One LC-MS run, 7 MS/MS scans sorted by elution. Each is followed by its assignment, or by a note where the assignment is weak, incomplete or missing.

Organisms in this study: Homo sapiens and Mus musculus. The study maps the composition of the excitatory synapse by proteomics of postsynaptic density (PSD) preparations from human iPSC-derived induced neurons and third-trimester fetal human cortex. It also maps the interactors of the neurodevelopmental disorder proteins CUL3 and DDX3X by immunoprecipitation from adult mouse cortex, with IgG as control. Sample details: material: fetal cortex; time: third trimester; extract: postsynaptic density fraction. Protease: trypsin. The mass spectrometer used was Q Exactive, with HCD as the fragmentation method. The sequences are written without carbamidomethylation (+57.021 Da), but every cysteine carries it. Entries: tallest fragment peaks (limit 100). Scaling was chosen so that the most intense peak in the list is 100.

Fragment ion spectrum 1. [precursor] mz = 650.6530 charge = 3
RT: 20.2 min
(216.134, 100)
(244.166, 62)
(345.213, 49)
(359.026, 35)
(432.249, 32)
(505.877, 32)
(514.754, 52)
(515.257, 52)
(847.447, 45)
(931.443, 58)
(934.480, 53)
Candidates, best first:
#1 SKSPADSANGTSSSQLSTPK	0.90
Precursor mass error: +1.7 ppm
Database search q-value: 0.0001
Neutral mass: 1948.937 Da
Order not fixed by the main ion series: S1-K2, S3-T11, S13-L16, P19-K20
Marked peaks:
m/z 216.134: b2
m/z 244.166: y2
m/z 345.213: y3
m/z 432.249: y4
m/z 847.447: y8
m/z 934.480: y9

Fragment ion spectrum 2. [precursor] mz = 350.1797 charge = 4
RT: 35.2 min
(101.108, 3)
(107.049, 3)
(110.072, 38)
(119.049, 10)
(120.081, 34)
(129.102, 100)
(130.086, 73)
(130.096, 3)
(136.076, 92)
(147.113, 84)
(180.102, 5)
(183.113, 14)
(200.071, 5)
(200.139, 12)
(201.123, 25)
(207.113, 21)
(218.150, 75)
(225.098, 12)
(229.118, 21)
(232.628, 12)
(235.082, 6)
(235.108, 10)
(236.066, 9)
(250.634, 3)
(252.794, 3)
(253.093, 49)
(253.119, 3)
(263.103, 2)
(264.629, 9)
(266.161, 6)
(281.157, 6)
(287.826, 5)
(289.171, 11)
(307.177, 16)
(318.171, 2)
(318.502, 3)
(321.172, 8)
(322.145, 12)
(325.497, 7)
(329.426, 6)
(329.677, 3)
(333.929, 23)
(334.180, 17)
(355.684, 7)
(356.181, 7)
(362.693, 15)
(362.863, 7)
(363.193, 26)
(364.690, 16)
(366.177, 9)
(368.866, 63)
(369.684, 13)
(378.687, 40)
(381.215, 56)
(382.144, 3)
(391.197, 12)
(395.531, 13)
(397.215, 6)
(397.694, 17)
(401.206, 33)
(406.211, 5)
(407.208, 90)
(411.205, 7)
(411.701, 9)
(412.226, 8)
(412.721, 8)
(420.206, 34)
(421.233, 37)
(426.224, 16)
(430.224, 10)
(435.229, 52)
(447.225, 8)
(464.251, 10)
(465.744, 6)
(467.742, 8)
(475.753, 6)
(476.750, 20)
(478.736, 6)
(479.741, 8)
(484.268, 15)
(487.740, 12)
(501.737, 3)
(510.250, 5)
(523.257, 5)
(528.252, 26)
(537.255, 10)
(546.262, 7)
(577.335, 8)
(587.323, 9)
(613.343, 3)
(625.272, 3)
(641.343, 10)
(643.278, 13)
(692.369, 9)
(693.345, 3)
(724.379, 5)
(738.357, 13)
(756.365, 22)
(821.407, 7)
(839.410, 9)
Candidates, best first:
#1 LDHKFDLM(ox)YAK at M+1	0.90
#2 KNSDEVKSSFEK	0.05
Neutral mass: 1396.690 Da (M+1 peak)
Order not fixed by the main ion series: L1-D2, K4-F5
Marked peaks (top candidate):
m/z 101.108: K immonium
m/z 110.072: H immonium
m/z 120.081: F immonium
m/z 129.102: y1-18
m/z 130.086: y1-17
m/z 136.076: Y immonium
m/z 147.113: y1
m/z 200.139: y2-18
m/z 201.123: a2
m/z 207.113: int YA-28
m/z 218.150: y2
m/z 225.098: int DH-28
m/z 229.118: b2
m/z 232.628: y4-64^2
m/z 235.108: int YA
m/z 252.794: b6^3
m/z 253.093: int DH
m/z 263.103: int FD
m/z 264.629: y4^2
m/z 266.161: int HK
m/z 321.172: b5^2
m/z 333.929: precursor-64^4
m/z 334.180: precursor-64^4 13C
m/z 366.177: b3
m/z 369.684: b6-18^2
m/z 378.687: b6^2
m/z 381.215: y3
m/z 382.144: int M(ox)YA
m/z 391.197: int KFD
m/z 426.224: b7-18^2
m/z 435.229: b7^2
m/z 464.251: y4-64
m/z 528.252: y4
m/z 577.335: y5-64
m/z 613.343: a5
m/z 641.343: b5
m/z 738.357: b6-18
m/z 756.365: b6

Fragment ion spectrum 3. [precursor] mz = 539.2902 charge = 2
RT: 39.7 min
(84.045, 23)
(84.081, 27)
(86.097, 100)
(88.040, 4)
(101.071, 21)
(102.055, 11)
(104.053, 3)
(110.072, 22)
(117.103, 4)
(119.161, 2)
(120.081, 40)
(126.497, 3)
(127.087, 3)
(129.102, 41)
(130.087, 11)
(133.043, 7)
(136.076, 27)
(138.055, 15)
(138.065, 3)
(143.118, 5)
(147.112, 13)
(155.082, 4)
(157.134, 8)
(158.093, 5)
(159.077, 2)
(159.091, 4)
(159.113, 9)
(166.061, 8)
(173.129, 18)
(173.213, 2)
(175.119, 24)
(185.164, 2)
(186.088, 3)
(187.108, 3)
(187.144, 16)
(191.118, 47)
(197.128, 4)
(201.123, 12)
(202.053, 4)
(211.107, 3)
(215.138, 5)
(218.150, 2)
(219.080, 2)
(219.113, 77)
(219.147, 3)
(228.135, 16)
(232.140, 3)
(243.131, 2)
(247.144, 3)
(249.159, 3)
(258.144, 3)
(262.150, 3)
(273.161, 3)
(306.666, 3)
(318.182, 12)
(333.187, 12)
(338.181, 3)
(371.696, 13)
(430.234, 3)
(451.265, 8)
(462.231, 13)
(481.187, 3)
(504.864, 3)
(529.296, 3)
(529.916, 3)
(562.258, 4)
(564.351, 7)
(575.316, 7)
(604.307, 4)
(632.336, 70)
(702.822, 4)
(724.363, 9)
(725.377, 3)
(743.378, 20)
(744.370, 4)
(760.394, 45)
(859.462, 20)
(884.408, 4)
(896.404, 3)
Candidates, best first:
#1 AFVQGLETGR	0.99
Precursor mass error: +4.1 ppm
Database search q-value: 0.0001
Neutral mass: 1076.566 Da
Order not fixed by the main ion series: A1-F2
Marked peaks:
m/z 84.045: E-18 immonium
m/z 86.097: L/I immonium
m/z 101.071: Q immonium
m/z 102.055: E immonium
m/z 120.081: F immonium
m/z 158.093: y1-17
m/z 159.077: int TG
m/z 175.119: y1
m/z 186.088: int QG
m/z 191.118: a2
m/z 219.113: b2
m/z 219.147: int FV-28
m/z 228.135: int VQ
m/z 232.140: y2
m/z 247.144: int FV
m/z 318.182: b3
m/z 333.187: y3
m/z 371.696: y7-18^2
m/z 430.234: y8^2
m/z 462.231: y4
m/z 575.316: y5
m/z 632.336: y6
m/z 760.394: y7
m/z 859.462: y8

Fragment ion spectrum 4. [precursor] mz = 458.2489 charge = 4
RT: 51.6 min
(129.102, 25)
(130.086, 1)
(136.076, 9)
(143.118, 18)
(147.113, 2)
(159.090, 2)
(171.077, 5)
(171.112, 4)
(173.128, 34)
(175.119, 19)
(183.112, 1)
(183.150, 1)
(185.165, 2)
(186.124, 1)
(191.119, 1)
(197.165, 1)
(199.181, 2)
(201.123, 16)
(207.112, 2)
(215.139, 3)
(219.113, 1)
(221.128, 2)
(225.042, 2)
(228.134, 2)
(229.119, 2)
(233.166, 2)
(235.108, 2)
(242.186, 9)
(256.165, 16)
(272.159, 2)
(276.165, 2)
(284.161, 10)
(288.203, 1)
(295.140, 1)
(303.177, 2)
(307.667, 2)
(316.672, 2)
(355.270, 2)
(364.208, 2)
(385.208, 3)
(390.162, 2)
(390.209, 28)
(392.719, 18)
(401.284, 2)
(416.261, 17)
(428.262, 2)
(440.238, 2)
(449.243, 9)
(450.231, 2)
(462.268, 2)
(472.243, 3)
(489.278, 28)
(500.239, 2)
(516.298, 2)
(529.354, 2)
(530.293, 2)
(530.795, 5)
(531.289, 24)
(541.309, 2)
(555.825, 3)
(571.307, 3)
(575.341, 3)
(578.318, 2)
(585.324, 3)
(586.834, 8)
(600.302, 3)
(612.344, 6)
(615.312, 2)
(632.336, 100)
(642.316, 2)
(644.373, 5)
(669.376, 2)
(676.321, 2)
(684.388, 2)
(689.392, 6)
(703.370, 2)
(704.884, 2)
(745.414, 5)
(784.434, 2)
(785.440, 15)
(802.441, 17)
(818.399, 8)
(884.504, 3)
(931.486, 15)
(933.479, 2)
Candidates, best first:
#1 KVVCYHQLGISELQR	0.90
Precursor mass error: +2.6 ppm
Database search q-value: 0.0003
Neutral mass: 1828.966 Da
Order not fixed by the main ion series: K1-L8, S11-E12
Marked peaks:
m/z 136.076: Y immonium
m/z 175.119: y1
m/z 303.177: y2
m/z 307.667: y5-18^2
m/z 316.672: y5^2
m/z 364.208: y6-18^2
m/z 392.719: y7-18^2
m/z 416.261: y3
m/z 472.243: b12^3
m/z 615.312: y5-17
m/z 632.336: y5
m/z 745.414: y6
m/z 784.434: y7-18
m/z 802.441: y7
Likely interfering peptide: SILKIDDVVNTR, 3+, precursor 458.27. Ions: b2 201.123, y2 276.165, y3 390.209, y4 489.278, y6 703.370, b7 785.440, y7 818.399, b8 884.504, y8 931.486

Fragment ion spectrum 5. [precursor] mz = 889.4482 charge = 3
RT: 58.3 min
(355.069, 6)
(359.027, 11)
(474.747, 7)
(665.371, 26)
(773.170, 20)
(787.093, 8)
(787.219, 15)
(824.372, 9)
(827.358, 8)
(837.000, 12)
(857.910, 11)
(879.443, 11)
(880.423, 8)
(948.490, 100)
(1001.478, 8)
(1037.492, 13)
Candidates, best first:
#1 SAGPGGAEAEPLPTQLNGAPGEPAPAGPR	0.60
Neutral mass: 2665.323 Da
Marked peaks:
m/z 474.747: y10^2
m/z 665.371: y7
m/z 827.358: b10
m/z 948.490: y10
m/z 1037.492: b12

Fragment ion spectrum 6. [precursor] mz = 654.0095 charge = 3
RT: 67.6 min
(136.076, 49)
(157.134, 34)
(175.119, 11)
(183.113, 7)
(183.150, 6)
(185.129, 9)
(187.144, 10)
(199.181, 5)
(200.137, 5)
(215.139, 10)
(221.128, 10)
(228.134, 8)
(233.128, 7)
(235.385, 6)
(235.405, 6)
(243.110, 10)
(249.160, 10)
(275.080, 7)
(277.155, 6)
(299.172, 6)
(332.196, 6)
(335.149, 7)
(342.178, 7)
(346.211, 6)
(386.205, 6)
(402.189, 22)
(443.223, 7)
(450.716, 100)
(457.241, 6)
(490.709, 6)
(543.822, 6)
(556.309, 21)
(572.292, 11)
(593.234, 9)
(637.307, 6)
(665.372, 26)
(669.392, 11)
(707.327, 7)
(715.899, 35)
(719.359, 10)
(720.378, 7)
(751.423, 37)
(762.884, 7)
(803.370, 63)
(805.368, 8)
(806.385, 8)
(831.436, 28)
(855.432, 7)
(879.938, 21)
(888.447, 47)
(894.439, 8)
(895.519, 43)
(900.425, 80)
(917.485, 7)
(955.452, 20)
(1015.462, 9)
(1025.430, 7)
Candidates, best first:
#1 AINCATSGVVGLVNCLRR	0.90
Precursor mass error: -3.9 ppm
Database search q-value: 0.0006
Neutral mass: 1959.007 Da
Order not fixed by the main ion series: A1-I2, S7-V9, V10-R17
Marked peaks:
m/z 157.134: a2
m/z 175.119: y1
m/z 185.129: b2
m/z 299.172: b3
m/z 543.822: y9^2
m/z 665.372: y12^2
m/z 715.899: y13^2
m/z 751.423: y14^2
m/z 831.436: y15^2
m/z 879.938: y16-17^2
m/z 888.447: y16^2
m/z 955.452: b10-18

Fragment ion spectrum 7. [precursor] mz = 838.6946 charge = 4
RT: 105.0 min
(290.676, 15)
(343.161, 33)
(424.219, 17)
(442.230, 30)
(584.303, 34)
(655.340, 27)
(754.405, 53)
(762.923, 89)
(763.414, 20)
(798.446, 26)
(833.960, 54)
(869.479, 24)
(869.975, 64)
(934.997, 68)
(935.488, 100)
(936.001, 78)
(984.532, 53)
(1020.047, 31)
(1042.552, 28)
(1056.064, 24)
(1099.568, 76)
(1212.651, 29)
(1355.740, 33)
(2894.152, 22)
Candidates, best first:
#1 AAEAVAAAVGTGATTAAVMAAAGIAAIGPAKELEAER	0.90
Precursor mass error: -0.3 ppm
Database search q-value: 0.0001
Neutral mass: 3350.749 Da
Order not fixed by the main ion series: A1-A4, G10-A16, G23-A26, P29-R37
Marked peaks:
m/z 343.161: b4
m/z 424.219: b5-18
m/z 442.230: b5
m/z 584.303: b7
m/z 655.340: b8
m/z 754.405: b9
m/z 762.923: y15^2
m/z 798.446: y16^2
m/z 833.960: y17^2
m/z 869.479: y18^2
m/z 934.997: y19^2
m/z 984.532: y20^2
m/z 1020.047: y21^2
m/z 1042.552: y9
m/z 1099.568: y10
m/z 1212.651: y11